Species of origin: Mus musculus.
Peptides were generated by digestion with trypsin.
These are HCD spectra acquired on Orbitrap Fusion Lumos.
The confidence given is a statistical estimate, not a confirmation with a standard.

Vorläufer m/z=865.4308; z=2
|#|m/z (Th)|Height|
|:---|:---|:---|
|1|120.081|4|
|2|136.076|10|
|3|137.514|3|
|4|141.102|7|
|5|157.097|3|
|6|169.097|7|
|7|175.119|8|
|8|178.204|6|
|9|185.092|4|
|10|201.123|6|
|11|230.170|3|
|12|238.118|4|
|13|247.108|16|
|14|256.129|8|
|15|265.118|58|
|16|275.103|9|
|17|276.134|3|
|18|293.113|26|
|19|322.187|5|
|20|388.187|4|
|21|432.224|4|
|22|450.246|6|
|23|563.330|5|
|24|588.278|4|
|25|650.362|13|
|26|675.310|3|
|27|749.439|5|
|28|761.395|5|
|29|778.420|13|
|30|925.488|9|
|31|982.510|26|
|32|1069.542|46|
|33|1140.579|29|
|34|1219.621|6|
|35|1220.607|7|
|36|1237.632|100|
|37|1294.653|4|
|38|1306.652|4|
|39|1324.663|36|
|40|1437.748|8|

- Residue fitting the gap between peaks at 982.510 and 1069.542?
  With a residue mass of 87.032, serine (S) matches the gap of 87.032.

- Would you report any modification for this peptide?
  No modification to report.

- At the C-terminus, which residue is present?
  R, arginine.

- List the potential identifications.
  EYLSPASGFQSLQFR - 0.99

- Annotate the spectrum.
  120.081: immonium F, 136.076: immonium Y, 141.102: internal-PA-CO, 157.097: internal-SP-CO, 169.097: internal-PA, 175.119: y1, 185.092: internal-SP, 201.123: internal-LS, 238.118: internal-SPA-H2O, 256.129: internal-SPA, 265.118: a2, 275.103: b2-H2O, 276.134: internal-FQ, 293.113: b2, 322.187: y2, 388.187: b3-H2O, 450.246: y3, 563.330: y4, 588.278: internal-PASGFQ, 650.362: y5, 761.395: y6-NH3, 778.420: y6, 925.488: y7, 982.510: y8, 1069.542: y9, 1140.579: y10, 1219.621: y11-H2O, 1220.607: y11-NH3, 1237.632: y11, 1306.652: y12-H2O, 1324.663: y12, 1437.748: y13

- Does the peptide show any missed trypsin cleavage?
  No.

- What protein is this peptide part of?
  Tryptophan 2,3-dioxygenase (Tdo2, P48776), residues 145 to 159.

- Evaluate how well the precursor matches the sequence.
  theoretical_mz=865.4308; error=-0.1 ppm.

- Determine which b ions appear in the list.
  b2.